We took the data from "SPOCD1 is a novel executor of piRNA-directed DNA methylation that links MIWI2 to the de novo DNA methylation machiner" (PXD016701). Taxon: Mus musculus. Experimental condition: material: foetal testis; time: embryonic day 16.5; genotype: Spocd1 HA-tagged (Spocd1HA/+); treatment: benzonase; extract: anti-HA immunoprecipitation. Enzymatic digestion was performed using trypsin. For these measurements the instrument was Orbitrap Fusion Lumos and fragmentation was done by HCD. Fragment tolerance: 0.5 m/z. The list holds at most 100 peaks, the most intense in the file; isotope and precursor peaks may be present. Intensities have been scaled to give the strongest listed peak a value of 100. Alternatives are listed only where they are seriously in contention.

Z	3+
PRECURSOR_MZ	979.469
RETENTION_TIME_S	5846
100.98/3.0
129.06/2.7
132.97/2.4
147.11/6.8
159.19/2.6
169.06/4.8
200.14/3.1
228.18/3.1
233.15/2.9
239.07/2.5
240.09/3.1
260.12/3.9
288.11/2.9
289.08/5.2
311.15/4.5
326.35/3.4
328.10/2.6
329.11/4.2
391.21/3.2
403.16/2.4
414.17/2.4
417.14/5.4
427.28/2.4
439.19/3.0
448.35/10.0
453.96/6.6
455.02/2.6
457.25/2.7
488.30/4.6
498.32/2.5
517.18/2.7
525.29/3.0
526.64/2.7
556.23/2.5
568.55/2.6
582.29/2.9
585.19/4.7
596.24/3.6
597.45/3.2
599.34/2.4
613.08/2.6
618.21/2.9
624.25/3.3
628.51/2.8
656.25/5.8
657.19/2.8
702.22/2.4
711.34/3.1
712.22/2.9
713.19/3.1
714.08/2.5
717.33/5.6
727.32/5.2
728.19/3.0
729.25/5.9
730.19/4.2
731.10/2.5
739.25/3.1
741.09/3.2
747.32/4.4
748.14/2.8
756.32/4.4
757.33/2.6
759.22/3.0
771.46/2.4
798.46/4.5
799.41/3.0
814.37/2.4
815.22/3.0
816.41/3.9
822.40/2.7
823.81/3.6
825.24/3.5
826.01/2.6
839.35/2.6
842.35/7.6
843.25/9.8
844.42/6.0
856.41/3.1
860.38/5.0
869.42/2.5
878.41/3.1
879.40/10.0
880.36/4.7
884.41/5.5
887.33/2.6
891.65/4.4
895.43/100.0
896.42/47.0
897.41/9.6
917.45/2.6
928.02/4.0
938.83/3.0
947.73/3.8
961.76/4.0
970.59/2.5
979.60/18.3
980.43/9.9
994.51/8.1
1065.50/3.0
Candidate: TWDNTELPVEQAAC(cam)QQAVPAAAQAGGPR (99%)
Modified residues: carbamidomethylation on C14
Calculated mass: 2935.3883 Da
Intensity explained: 47%
Bond coverage: 15 of 27
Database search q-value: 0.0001
Protein match: Coiled-coil and C2 domain-containing protein 1B (Cc2d1b, Q8BRN9)
Position in protein: 136-163
Observed mass: 2935.385 Da
Stretches of unproven order: T1-W2, P8-Q16, A24-G25, G26-R28
Peak labels: 260.12 -> a2; 288.11 -> b2; 329.11 -> y3; 403.16 -> b3; 448.35 -> y10(2+); 457.25 -> y5; 517.18 -> b4; 585.19 -> y6; 618.21 -> b5; 656.25 -> y7; 657.19 -> y7 iso1; 727.32 -> y8; 728.19 -> y8 iso1; 729.25 -> b6-H2O; 747.32 -> b6; 798.46 -> y9; 842.35 -> b7-H2O; 843.25 -> b7-NH3; 844.42 -> b7-NH3 iso1; 860.38 -> b7; 895.43 -> y10; 896.42 -> y10 iso1; 994.51 -> y11; 1065.50 -> y12